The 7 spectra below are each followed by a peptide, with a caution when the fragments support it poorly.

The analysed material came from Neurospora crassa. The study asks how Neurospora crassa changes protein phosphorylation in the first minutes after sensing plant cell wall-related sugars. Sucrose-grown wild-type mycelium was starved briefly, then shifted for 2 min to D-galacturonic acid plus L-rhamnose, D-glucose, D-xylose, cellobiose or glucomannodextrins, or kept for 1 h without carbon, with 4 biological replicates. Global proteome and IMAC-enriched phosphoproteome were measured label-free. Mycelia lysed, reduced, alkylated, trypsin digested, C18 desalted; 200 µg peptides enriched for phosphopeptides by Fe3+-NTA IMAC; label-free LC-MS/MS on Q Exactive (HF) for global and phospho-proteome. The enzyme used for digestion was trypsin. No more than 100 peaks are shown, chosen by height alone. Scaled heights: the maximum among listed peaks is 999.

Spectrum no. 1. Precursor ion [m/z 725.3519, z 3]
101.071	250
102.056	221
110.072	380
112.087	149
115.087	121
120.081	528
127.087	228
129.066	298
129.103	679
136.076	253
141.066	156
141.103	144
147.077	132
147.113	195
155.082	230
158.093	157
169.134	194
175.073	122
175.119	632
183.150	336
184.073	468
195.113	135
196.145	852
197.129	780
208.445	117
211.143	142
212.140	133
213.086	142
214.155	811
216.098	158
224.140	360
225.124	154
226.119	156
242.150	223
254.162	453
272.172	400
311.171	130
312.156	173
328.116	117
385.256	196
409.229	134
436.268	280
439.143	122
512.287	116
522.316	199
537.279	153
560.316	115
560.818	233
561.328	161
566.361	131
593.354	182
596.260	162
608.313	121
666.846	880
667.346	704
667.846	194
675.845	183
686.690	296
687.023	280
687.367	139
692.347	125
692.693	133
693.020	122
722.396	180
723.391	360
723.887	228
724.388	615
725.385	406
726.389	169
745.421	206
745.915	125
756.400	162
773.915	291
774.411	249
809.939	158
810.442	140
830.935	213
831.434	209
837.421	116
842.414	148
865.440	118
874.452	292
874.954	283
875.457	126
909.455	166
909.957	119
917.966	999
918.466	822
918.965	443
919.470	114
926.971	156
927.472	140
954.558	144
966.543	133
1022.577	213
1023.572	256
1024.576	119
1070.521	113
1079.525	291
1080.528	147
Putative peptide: QLSSNTLPRPAS[Phospho]FSASAFGR
Confidence: 0.98
Species: Neurospora crassa
Ions assigned: 175.119 (y1), 537.279 (y5), 608.313 (y6), 842.414 (y8), 242.150 (b2), 158.093 (y1-NH3), 1079.525 (y11-H3PO4), 666.846 (y13-H3PO4^2), 723.391 (y14-H3PO4^2), 773.915 (y15-H3PO4^2), 830.935 (y16-H3PO4^2), 874.452 (y17-H3PO4^2), 917.966 (y18-H3PO4^2), 224.140 (b2-H2O), 225.124 (b2-NH3), 311.171 (b3-H2O), 312.156 (b3-NH3), 101.071 (a1), 214.155 (a2), 692.693 (p-H3PO4^3), 112.087 (immonium R-NH3), 120.081 (immonium F), 667.346 (y13-H3PO4^2 13C), 667.846 (y13-H3PO4^2 13C2), 723.887 (y14-H3PO4^2 13C), 774.411 (y15-H3PO4^2 13C), 831.434 (y16-H3PO4^2 13C), 874.954 (y17-H3PO4^2 13C), 875.457 (y17-H3PO4^2 13C2), 918.466 (y18-H3PO4^2 13C), 918.965 (y18-H3PO4^2 13C2), 919.470 (y18-H3PO4^2 13C3), 1080.528 (y11-H3PO4 13C)

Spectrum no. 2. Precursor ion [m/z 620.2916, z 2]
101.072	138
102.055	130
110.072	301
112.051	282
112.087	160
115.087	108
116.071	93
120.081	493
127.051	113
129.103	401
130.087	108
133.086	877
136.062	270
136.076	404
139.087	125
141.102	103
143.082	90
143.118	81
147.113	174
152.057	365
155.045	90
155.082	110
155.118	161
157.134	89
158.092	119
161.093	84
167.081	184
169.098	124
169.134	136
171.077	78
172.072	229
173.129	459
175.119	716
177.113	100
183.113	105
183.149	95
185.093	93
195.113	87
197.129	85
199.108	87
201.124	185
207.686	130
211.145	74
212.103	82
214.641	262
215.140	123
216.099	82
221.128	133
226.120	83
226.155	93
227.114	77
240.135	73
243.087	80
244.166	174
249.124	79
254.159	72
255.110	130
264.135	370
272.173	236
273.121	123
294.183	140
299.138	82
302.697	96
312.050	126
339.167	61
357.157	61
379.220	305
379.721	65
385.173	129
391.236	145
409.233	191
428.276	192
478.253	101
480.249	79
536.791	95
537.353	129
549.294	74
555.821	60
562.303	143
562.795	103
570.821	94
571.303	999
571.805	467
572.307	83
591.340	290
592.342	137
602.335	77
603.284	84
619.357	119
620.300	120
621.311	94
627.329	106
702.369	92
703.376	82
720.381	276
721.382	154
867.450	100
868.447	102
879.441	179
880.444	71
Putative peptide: S[Phospho]LSDLTDRPR
Confidence: 0.95
Species: Neurospora crassa
Ions assigned: 175.119 (y1), 272.173 (y2), 428.276 (y3), 379.220 (y6^2), 480.249 (y8^2), 536.791 (y9^2), 158.092 (y1-NH3), 254.159 (y2-H2O), 183.113 (b2-H3PO4), 385.173 (b4-H3PO4), 571.303 (p-H3PO4^2), 112.087 (immonium R-NH3), 379.721 (y6^2 13C), 571.805 (p-H3PO4^2 13C), 572.307 (p-H3PO4^2 13C2)

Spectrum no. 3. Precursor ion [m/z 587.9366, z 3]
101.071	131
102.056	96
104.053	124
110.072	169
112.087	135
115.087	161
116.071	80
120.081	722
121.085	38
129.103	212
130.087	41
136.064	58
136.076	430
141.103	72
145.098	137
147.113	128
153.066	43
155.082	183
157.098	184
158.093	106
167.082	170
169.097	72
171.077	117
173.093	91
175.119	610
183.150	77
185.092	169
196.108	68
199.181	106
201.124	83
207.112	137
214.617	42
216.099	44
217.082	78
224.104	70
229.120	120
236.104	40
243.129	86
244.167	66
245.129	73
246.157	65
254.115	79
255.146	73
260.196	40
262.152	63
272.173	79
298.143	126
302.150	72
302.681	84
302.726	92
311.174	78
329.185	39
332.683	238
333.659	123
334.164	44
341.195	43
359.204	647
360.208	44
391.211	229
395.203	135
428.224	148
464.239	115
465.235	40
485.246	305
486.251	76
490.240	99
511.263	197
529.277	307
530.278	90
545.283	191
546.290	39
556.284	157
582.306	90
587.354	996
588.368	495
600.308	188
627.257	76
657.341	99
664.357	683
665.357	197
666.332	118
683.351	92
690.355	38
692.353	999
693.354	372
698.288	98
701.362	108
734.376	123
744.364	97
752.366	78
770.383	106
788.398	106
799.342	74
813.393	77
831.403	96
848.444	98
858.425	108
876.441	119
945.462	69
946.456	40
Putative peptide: YARPGFPSSTATS[Phospho]PSR
Confidence: 0.98
Species: Neurospora crassa
Ions assigned: 175.119 (y1), 262.152 (y2), 359.204 (y3), 627.257 (y5), 698.288 (y6), 799.342 (y7), 391.211 (b3), 196.108 (b3^2), 545.283 (b5), 692.353 (b6), 395.203 (b7^2), 876.441 (b8), 158.093 (y1-NH3), 245.129 (y2-NH3), 341.195 (y3-H2O), 428.224 (y4-H3PO4), 214.617 (y4-H3PO4^2), 529.277 (y5-H3PO4), 600.308 (y6-H3PO4), 701.362 (y7-H3PO4), 788.398 (y8-H3PO4), 858.425 (b8-H2O), 945.462 (b9-H2O), 207.112 (a2), 664.357 (a6), 848.444 (a8), 145.098 (int(TA-CO)), 155.082 (int(PG)), 157.098 (int(PS-CO)), 167.082 (int(PS-H2O)), 173.093 (int(TA)), 185.092 (int(PS)), 302.150 (int(PGF)), 112.087 (immonium R-NH3), 120.081 (immonium F), 136.076 (immonium Y), 121.085 (immonium F 13C), 360.208 (y3 13C), 530.278 (y5-H3PO4 13C), 546.290 (b5 13C), 665.357 (a6 13C), 693.354 (b6 13C)

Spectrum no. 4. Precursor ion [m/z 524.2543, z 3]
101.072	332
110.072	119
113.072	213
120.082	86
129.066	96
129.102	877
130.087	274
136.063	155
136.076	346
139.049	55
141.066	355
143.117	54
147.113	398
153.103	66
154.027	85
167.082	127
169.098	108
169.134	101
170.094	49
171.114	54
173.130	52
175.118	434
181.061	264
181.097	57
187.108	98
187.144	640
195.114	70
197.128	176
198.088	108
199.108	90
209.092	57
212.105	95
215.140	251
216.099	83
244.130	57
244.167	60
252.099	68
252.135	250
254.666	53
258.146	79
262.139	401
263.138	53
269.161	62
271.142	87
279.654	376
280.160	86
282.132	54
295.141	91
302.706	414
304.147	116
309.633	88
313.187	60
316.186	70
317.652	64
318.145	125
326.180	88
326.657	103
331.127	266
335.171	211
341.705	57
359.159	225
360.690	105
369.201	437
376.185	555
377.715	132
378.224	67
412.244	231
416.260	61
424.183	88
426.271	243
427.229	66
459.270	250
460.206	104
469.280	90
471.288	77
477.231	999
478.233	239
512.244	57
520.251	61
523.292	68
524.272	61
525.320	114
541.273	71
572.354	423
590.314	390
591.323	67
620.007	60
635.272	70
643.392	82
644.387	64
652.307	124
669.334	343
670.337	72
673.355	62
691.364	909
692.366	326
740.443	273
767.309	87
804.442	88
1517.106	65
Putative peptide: GT[Phospho]GKTNQITITNDK
Confidence: 0.80
Lower-ranked matches: GTGKT[Phospho]NQITITNDK, 0.20
Positional isomers that this scan does not fully resolve.
Species: Neurospora crassa
Ions assigned (top candidate): 147.113 (y1), 262.139 (y2), 376.185 (y3), 477.231 (y4), 590.314 (y5), 691.364 (y6), 804.442 (y7), 767.309 (b7), 129.102 (y1-H2O), 130.087 (y1-NH3), 244.130 (y2-H2O), 359.159 (y3-NH3), 460.206 (y4-NH3), 673.355 (y6-H2O), 141.066 (b2-H3PO4), 198.088 (b3-H3PO4), 326.180 (b4-H3PO4), 427.229 (b5-H3PO4), 541.273 (b6-H3PO4), 271.142 (b6-H3PO4^2), 669.334 (b7-H3PO4), 335.171 (b7-H3PO4^2), 316.186 (int(TIT)), 331.127 (int(TND)), 101.072 (immonium Q), 478.233 (y4 13C), 591.323 (y5 13C), 670.337 (b7-H3PO4 13C), 692.366 (y6 13C)

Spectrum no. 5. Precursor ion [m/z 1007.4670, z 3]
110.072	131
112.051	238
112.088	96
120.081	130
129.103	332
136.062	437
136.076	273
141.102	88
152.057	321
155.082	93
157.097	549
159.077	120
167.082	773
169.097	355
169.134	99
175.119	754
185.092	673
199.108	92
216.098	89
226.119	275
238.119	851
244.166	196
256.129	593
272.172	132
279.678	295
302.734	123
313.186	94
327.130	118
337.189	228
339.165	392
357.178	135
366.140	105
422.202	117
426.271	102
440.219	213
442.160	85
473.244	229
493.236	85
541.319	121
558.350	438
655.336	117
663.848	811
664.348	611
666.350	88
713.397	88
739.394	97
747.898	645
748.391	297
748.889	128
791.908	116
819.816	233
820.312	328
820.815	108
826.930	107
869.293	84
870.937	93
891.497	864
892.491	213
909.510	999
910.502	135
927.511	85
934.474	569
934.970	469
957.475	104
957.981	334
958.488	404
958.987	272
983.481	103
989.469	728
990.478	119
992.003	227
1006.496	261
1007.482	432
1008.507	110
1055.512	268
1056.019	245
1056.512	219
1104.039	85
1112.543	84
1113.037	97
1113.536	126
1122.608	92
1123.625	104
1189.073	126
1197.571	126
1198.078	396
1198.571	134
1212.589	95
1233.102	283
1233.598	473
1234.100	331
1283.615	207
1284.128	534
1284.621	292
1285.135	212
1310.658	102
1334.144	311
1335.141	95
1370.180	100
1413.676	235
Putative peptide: PSATTAS[Phospho]TNGANGASASPAPGNLSANDNIRR
Confidence: 0.60
Lower-ranked matches: PSATTAST[Phospho]NGANGASASPAPGNLSANDNIRR, 0.35
Positional isomers that this scan does not fully resolve.
Species: Neurospora crassa
Ions assigned (top candidate): 175.119 (y1), 558.350 (y4), 279.678 (y4^2), 337.189 (y5^2), 473.244 (y8^2), 663.848 (y12^2), 747.898 (y14^2), 826.930 (y16^2), 934.474 (y19^2), 1055.512 (y22^2), 1112.543 (y23^2), 185.092 (b2), 256.129 (b3), 357.178 (b4), 541.319 (y4-NH3), 655.336 (y12-NH3^2), 1104.039 (y23-NH3^2), 1197.571 (y25-H3PO4^2), 1233.102 (y26-H3PO4^2), 1283.615 (y27-H3PO4^2), 1334.144 (y28-H3PO4^2), 167.082 (b2-H2O), 238.119 (b3-H2O), 339.165 (b4-H2O), 440.219 (b5-H2O), 157.097 (a2), 141.102 (int(PA-CO)), 155.082 (int(PG)), 159.077 (int(SA)), 169.097 (int(PA)), 216.098 (int(TN)), 226.119 (int(APG)), 112.088 (immonium R-NH3), 664.348 (y12^2 13C), 934.970 (y19^2 13C), 1056.019 (y22^2 13C), 1056.512 (y22^2 13C2), 1113.037 (y23^2 13C), 1113.536 (y23^2 13C2), 1233.598 (y26-H3PO4^2 13C), 1234.100 (y26-H3PO4^2 13C2)

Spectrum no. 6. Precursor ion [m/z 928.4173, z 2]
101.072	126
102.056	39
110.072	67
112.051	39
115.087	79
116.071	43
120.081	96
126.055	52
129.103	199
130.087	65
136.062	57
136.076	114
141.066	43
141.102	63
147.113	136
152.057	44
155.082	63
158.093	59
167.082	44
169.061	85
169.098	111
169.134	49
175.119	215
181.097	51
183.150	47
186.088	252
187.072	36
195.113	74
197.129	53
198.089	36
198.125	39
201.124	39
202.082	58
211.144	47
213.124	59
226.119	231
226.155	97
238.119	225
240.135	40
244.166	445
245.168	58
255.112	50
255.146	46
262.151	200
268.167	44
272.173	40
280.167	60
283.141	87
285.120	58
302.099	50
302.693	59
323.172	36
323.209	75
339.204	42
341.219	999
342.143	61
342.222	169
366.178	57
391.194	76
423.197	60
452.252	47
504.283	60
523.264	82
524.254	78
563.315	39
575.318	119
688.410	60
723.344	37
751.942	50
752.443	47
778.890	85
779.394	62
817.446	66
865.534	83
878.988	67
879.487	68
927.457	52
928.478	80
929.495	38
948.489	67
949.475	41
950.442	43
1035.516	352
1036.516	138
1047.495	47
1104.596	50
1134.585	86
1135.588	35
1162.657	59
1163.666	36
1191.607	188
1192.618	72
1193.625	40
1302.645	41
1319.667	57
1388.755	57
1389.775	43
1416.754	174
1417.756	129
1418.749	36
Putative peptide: SNT[Phospho]GPQGVSMEIALESR
Confidence: 0.98
Species: Neurospora crassa
Ions assigned: 175.119 (y1), 262.151 (y2), 391.194 (y3), 504.283 (y4), 575.318 (y5), 688.410 (y6), 817.446 (y7), 948.489 (y8), 1035.516 (y9), 1134.585 (y10), 1191.607 (y11), 1319.667 (y12), 202.082 (b2), 158.093 (y1-NH3), 1302.645 (y12-NH3), 778.890 (y15-H3PO4^2), 285.120 (b3-H3PO4), 342.143 (b4-H3PO4), 723.344 (b8-H3PO4), 283.141 (int(GPQ)), 101.072 (immonium Q), 102.056 (immonium E), 779.394 (y15-H3PO4^2 13C), 1036.516 (y9 13C), 1135.588 (y10 13C), 1192.618 (y11 13C), 1193.625 (y11 13C2)

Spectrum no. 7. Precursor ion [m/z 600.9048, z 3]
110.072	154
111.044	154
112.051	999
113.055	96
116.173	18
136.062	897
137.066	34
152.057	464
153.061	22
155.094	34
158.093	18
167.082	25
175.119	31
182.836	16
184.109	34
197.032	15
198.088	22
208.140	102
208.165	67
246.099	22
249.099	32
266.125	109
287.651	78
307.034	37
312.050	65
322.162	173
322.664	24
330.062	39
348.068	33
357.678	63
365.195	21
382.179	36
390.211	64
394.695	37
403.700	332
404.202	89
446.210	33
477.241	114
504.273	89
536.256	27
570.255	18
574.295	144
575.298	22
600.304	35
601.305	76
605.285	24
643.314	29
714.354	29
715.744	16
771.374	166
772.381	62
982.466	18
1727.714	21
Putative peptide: HQVNGS[Phospho]ASAGAS[Phospho]PSGTGR
Confidence: 0.60
Lower-ranked matches: HQVNGSAS[Phospho]AGAS[Phospho]PSGTGR, 0.40
Positional isomers that this scan does not fully resolve.
Species: Neurospora crassa
Ions assigned (top candidate): 175.119 (y1), 390.211 (y4), 477.241 (y5), 574.295 (y6), 287.651 (y6^2), 266.125 (b2), 365.195 (b3), 536.256 (b5), 158.093 (y1-NH3), 643.314 (y7-H3PO4), 322.162 (y7-H3PO4^2), 714.354 (y8-H3PO4), 357.678 (y8-H3PO4^2), 771.374 (y9-H3PO4), 249.099 (b2-NH3), 605.285 (b6-H3PO4), 382.179 (b8-H3PO4^2), 446.210 (b10-H3PO4^2), 110.072 (immonium H), 322.664 (y7-H3PO4^2 13C), 575.298 (y6 13C), 772.381 (y9-H3PO4 13C)